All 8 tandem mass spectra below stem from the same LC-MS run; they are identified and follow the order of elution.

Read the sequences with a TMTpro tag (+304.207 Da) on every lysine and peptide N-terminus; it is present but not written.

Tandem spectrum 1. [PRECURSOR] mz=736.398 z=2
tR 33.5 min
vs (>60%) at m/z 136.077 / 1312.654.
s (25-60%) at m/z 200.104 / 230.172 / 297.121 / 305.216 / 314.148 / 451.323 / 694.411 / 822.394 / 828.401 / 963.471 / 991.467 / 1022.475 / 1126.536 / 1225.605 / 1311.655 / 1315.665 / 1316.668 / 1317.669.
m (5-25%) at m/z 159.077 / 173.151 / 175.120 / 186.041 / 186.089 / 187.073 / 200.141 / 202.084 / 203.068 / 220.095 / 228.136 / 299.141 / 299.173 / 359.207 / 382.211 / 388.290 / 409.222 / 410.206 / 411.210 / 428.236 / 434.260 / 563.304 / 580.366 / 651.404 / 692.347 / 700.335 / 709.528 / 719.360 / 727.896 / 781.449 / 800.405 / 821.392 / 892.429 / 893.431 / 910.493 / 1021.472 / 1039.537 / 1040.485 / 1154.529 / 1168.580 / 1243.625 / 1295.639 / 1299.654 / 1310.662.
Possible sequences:
1. EEEEAEK (prob. 90%)
PTMs: only the fixed ones
Precursor neutral mass: 1470.781 Da
Stretches of unproven order: none
Matched peaks:
y1 451.32
whole tag 305.22
y3 651.40
b4 821.39
b1 434.26
y4-NH3++ 382.21
b3 692.35
b6 1021.47
b2 563.30
y2 580.37
b5 892.43

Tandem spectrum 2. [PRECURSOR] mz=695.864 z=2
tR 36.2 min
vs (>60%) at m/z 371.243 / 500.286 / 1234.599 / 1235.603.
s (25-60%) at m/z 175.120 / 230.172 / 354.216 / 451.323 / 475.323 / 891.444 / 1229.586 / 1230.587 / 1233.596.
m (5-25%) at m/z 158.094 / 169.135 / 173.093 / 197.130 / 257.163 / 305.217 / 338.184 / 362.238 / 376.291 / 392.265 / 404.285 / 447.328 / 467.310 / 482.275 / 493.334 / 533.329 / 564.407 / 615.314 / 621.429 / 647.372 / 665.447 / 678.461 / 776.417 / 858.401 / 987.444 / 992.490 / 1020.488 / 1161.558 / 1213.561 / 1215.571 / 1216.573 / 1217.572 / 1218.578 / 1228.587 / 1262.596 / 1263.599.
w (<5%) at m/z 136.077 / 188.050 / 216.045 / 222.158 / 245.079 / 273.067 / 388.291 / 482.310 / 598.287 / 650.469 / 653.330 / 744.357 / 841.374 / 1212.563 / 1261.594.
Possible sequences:
1. VENEDEPVR (prob. 99%)
PTMs: only the fixed ones
Protein: Isoform 2 of Phosphatidylinositol 4-kinase beta (Pi4kb, Q8BKC8-2)
Species: Mus musculus
Precursor neutral mass: 1389.713 Da
Stretches of unproven order: P7-V8
Matched peaks:
y4 500.29
y3 371.24
y1 175.12
b5 891.44
y3-NH3 354.22
b6 1020.49
y7 858.40
y4-H2O 482.28
whole tag 305.22
b1 404.29
y5 615.31
y8 987.44
b2 533.33
b3 647.37
a1 376.29
a6 992.49
b4 776.42
y1-NH3 158.09
y2-NH3 257.16
y7-NH3 841.37
y6 744.36
y5-NH3 598.29

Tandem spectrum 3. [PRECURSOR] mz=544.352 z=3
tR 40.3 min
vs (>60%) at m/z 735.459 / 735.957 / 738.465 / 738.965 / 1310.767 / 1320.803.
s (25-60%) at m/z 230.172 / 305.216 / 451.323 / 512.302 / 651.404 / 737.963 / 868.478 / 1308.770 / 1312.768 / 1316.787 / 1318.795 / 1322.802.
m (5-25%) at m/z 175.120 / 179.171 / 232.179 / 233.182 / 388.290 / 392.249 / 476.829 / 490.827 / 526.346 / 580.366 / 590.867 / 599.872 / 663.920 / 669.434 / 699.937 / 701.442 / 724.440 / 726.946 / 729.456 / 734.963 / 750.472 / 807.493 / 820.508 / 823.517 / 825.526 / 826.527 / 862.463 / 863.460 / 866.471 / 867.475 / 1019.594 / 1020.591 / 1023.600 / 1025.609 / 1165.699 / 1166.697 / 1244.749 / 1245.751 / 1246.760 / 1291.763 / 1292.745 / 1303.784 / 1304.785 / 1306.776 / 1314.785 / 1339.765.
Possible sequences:
1. SKGVAEK (prob. 90%)
PTMs: only the fixed ones
Protein: Vacuolar protein sorting-associated protein 45 (Vps45, P97390)
Species: Mus musculus
Precursor neutral mass: 1630.034 Da
Stretches of unproven order: none
Matched peaks:
whole tag 305.22
y3 651.40
y1 451.32
y5 807.49
b1 392.25
b4++ 490.83
y2 580.37
b6++ 590.87
b5++ 526.35
y4 750.47

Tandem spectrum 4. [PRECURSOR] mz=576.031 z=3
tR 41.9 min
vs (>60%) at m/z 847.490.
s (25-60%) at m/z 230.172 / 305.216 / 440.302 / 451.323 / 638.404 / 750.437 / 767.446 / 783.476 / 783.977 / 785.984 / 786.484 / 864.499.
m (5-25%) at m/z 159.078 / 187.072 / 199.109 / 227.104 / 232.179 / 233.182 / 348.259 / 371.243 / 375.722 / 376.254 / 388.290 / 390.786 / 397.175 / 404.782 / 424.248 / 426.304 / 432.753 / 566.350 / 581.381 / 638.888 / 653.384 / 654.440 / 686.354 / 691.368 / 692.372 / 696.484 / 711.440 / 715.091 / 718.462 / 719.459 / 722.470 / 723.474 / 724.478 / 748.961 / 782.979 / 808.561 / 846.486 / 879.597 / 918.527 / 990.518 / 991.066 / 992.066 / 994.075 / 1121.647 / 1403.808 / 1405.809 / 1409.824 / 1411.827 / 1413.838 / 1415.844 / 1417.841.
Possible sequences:
1. AKAPPSDK (prob. 99%)
PTMs: only the fixed ones
Protein: Heat shock 70 kDa protein 4L (Hspa4l, P48722)
Species: Mus musculus
Precursor neutral mass: 1725.071 Da
Stretches of unproven order: none
Matched peaks:
y5 847.49
b3++ 440.30
y4 750.44
y1 451.32
whole tag 305.22
b2 808.56
b3 879.60
y3 653.38
b1 376.25
y6 918.53
y2 566.35
b2++ 404.78
y5++ 424.25
int. PPSD 397.18
a1 348.26
y4++ 375.72

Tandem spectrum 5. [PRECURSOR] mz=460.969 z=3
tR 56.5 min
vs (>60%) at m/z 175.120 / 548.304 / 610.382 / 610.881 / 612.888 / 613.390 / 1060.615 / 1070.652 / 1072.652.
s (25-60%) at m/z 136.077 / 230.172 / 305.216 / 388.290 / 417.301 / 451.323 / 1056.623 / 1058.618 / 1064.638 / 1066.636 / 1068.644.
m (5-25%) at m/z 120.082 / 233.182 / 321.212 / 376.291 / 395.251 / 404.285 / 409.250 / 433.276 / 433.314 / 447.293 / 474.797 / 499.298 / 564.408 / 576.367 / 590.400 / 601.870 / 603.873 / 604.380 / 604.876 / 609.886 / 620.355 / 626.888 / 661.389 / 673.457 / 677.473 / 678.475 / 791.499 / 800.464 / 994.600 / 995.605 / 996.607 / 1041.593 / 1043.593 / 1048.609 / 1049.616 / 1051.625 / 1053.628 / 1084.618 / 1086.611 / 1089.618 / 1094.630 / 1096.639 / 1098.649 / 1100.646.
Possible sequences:
1. AGDRLIK (prob. 85%)
PTMs: only the fixed ones
Protein: Tyrosine-protein phosphatase non-receptor type 13 (Ptpn13, Q64512)
Species: Mus musculus
Precursor neutral mass: 1379.885 Da
Stretches of unproven order: A1-G2, R4-L5
Matched peaks:
b3 548.30
whole tag 305.22
y4++ 417.30
y1 451.32
b2 433.28
y2 564.41
y1-H2O 433.31
b5-NH3 800.46
b5++ 409.25

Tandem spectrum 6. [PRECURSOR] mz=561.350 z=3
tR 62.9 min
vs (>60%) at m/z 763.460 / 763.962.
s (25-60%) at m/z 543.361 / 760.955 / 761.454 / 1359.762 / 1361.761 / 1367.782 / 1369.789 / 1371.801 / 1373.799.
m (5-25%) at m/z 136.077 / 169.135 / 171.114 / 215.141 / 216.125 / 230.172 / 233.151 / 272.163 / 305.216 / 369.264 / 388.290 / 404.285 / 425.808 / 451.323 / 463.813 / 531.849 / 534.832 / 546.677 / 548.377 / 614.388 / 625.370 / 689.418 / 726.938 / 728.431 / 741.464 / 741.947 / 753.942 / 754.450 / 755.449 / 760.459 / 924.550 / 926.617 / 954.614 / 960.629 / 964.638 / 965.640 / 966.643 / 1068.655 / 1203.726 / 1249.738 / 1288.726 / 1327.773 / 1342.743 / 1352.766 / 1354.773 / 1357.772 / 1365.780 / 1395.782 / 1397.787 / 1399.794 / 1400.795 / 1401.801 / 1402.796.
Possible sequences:
1. VRPTPVNYK (prob. 99%)
PTMs: only the fixed ones
Precursor neutral mass: 1681.028 Da
Stretches of unproven order: R2-T4, P5-V6
Matched peaks:
b2-NH3 543.36
y1 451.32
b4-NH3 741.46
whole tag 305.22
b7 1068.66
y3 728.43
y2 614.39
b7++ 534.83
b1 404.29
y5 924.55
b6 954.61
a6 926.62
immonium Y 136.08

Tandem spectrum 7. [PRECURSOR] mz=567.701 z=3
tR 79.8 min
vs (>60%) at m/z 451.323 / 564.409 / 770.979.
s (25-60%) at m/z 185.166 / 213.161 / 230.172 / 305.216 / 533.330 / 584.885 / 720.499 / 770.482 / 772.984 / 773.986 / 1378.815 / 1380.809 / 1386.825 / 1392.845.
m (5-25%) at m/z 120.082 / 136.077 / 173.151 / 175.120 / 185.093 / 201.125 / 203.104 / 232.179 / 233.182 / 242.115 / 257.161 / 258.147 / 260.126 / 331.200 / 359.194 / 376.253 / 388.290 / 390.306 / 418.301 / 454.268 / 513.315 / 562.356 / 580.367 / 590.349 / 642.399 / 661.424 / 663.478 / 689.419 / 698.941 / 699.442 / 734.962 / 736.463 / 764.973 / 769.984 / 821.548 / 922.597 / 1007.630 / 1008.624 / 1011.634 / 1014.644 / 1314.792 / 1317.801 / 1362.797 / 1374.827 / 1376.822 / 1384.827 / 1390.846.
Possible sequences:
1. LDGVKEK (prob. 99%)
PTMs: only the fixed ones
Protein: Albumin (Alb, P07724)
Species: Mus musculus
Precursor neutral mass: 1700.081 Da
Stretches of unproven order: none
Matched peaks:
y1 451.32
b2 533.33
whole tag 305.22
y5++ 584.89
b1 418.30
y2 580.37
b3 590.35
b4 689.42
a1 390.31
a4 661.42
a3 562.36
y6++ 642.40

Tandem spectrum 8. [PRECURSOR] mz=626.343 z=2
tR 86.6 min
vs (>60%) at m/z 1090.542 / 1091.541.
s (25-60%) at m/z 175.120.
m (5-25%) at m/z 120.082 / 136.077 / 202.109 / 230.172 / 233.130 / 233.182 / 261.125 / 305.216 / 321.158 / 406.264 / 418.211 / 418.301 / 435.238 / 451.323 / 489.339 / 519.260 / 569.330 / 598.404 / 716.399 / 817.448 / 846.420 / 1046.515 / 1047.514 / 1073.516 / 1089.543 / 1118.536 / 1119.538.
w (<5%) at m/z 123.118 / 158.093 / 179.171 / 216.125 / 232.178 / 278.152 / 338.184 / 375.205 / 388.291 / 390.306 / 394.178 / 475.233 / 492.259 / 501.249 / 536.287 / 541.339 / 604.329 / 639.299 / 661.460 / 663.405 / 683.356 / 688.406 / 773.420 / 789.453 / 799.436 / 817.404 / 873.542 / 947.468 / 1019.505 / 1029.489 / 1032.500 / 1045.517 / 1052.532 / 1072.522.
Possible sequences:
1. TYFTPYR (prob. 99%)
PTMs: only the fixed ones
Protein: Ly-6/neurotoxin-like protein 1 (Lynx1, P0DP60)
Species: Mus musculus
Precursor neutral mass: 1250.671 Da
Stretches of unproven order: none
Matched peaks:
y1 175.12
y3-NH3 418.21
y3 435.24
b2 569.33
b3 716.40
immonium F 120.08
b4 817.45
whole tag 305.22
immonium Y 136.08
y2-NH3 321.16
b1 406.26
y6 846.42
y4-NH3 519.26
y1-NH3 158.09
y4 536.29
a3 688.41
b4-H2O 799.44
y5 683.36
a4 789.45
a2 541.34
y2 338.18

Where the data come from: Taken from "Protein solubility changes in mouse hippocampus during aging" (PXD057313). The biological source of the sample is Mus musculus. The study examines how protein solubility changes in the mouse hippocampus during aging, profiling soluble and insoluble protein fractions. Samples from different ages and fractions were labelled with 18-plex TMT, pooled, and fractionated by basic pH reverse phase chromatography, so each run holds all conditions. The sample: run type: fraction series; material: hippocampus; fraction: 8. Proteolytic enzyme: trypsin. Run on Orbitrap Exploris 480, fragmented with HCD.